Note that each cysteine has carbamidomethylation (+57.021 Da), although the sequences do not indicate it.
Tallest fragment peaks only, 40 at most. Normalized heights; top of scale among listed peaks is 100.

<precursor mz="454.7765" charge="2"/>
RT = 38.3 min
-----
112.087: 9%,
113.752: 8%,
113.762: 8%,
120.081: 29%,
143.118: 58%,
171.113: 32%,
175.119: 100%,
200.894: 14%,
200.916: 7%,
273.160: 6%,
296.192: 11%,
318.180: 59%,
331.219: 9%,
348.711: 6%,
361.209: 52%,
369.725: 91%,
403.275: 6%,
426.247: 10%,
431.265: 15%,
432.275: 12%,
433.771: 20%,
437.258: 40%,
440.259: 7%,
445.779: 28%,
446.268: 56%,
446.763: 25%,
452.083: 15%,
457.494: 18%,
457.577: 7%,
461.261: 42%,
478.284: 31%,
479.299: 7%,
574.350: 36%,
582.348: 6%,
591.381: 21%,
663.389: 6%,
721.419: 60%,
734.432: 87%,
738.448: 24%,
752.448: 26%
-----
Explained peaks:
y1	175.119
y2	331.219
y3	478.284
y4	591.381
y4 2+	296.192
y5	738.448
y5 2+	369.725
b2	171.113
b3	318.180
b4	431.265
b6	734.432
y3-NH3	461.261
y4-NH3	574.350
y5-NH3	721.419
y5-NH3 2+	361.209
a2	143.118
prec-H2O 2+	445.779
prec-NH3 2+	446.268
imm. R-NH3	112.087
imm. F	120.081
Call: GIFLFRR (prob. 0.95)
Modified residues: none
Molecular formula: C44H69N13O8
Intensity explained: 77%
Cleavages seen: 5 of 6
Residues the ladder does not order: G1-I2

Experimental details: Experimental condition: run type: standard. Ion dissociation was performed by HCD. The peptides are synthetic standards.